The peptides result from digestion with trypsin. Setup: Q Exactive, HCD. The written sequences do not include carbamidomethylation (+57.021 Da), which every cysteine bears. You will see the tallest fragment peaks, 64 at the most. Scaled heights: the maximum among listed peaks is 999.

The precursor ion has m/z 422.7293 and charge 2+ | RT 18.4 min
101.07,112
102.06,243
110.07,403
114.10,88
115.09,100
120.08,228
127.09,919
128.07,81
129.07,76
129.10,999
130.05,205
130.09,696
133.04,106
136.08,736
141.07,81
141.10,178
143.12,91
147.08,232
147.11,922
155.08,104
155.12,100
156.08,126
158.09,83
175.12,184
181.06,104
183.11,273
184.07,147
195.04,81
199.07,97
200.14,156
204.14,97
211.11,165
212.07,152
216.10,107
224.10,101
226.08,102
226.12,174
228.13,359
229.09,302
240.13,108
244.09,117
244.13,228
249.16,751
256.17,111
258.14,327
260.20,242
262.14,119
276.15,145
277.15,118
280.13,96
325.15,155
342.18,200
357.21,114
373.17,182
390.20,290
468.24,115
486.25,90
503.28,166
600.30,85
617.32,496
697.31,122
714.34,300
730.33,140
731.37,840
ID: INNLNEK
P(correct): 95%
Other possibilities: none found
PTMs: none; Theoretical neutral mass: 843.4450 Da; Precursor mass error: -1.2 ppm; Bonds covered: 6 of 6; Precursor neutral mass: 843.444 Da; Residues whose order the peaks leave open: none
Peak assignments:
mz,ion
147.11,y1
276.15,y2
390.20,y3
503.28,y4
617.32,y5
731.37,y6
228.13,b2
342.18,b3
129.10,y1-H2O
130.09,y1-NH3
258.14,y2-H2O
373.17,y3-NH3
486.25,y4-NH3
600.30,y5-NH3
714.34,y6-NH3
211.11,b2-NH3
325.15,b3-NH3
200.14,a2
102.06,E immonium